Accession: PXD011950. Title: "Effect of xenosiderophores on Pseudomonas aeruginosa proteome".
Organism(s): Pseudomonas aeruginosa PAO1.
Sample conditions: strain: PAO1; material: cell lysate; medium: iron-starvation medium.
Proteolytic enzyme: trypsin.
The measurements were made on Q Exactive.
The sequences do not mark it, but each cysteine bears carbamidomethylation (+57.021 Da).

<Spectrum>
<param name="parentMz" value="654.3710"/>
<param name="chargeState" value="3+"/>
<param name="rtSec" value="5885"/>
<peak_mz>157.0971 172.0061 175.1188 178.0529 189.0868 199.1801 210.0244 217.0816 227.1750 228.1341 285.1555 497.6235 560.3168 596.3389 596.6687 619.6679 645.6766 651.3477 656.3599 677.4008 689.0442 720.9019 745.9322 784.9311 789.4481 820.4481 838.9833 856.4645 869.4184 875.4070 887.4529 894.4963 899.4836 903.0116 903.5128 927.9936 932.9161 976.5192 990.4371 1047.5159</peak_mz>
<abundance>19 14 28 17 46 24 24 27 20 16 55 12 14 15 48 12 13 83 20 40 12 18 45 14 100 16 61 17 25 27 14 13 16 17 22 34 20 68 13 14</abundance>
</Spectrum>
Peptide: GVQVSHGNLVANEVLIRR (prob. 90%)
Calculated monoisotopic mass: 1960.0966 Da
Mass error: -2.8 ppm
Bond coverage: 6 of 17
Protein's organism: Pseudomonas aeruginosa
Precursor neutral mass: 1960.091 Da
Residues the ladder does not order: G1-V2, G7-R17
Annotation: 157.0971: b2, 175.1188: y1, 285.1555: b3, 677.4008: y12++, 745.9322: y13++, 789.4481: y14++, 838.9833: y15++, 894.4963: y16-NH3++, 903.0116: y16++, 903.5128: y16++ 13C